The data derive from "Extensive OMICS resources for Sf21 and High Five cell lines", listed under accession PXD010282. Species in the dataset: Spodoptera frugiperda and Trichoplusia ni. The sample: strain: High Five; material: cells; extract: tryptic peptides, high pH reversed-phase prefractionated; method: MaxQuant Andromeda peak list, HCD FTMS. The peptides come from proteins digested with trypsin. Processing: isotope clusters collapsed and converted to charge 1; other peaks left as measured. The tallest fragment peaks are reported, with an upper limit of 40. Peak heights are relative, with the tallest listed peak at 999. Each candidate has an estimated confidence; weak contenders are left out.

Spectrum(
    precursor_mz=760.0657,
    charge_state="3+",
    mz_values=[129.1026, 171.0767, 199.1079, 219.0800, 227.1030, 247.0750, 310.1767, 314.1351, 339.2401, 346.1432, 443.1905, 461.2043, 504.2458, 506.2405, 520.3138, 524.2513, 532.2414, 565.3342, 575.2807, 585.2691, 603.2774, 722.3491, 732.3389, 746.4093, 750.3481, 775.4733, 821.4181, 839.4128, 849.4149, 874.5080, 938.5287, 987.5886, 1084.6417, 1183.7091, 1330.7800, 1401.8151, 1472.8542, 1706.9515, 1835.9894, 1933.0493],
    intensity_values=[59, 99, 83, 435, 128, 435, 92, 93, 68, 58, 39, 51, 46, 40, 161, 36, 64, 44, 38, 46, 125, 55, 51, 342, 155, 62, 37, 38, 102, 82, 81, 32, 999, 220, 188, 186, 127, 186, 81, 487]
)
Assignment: DMVPESFAAFVPLKPEPIYK
P(correct): 99%
Monoisotopic mass: 2277.1755 Da
Share of listed intensity explained: 84%
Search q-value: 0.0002
Source protein: Nuclear cap-binding protein subunit 1 (LOC113503615, A0A7E5WMW3)
Protein's organism: Trichoplusia ni
Neutral mass: 2277.175 Da
Stretches of unproven order: D1-M2, S6-F7, P15-E16, P17-I18, Y19-K20
Ion assignments: 129.1026 y1-H2O | 199.1079 internal PE-CO | 219.0800 a2 | 227.1030 internal PE | 247.0750 b2 | 310.1767 y2 | 314.1351 internal PES | 339.2401 internal PLK | 346.1432 b3 | 461.2043 internal PESF | 520.3138 y4 | 532.2414 internal PESFA | 565.3342 internal PLKPE | 603.2774 internal PESFAA | 746.4093 y6 | 874.5080 y7 | 987.5886 y8 | 1084.6417 y9 | 1183.7091 y10 | 1330.7800 y11 | 1401.8151 y12 | 1472.8542 y13 | 1706.9515 y15 | 1835.9894 y16 | 1933.0493 y17